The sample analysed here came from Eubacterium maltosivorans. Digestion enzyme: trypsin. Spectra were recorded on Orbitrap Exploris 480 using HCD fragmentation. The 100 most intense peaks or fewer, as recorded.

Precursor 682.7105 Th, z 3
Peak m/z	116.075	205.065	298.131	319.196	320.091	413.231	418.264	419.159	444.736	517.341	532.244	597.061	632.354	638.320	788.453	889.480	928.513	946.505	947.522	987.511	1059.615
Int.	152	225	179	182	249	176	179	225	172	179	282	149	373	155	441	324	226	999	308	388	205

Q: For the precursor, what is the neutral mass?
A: The expression (m/z − 1.00728) × 3 evaluates to 2045.110 Da.

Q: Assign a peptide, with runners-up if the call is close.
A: M[+15.9949]GDVIIKDVLGTGVDVVATK [99%]

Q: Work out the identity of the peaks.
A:
* 946.505 = y10
* 788.453 = y8
* 987.511 = b9
* 632.354 = y6
* 532.244 = b5
* 320.091 = b3
* 928.513 = y10-H2O
* 419.159 = b4
* 205.065 = b2
* 1059.615 = y11
* 319.196 = y3
* 517.341 = y5
* 418.264 = y4
* 444.736 = b8^2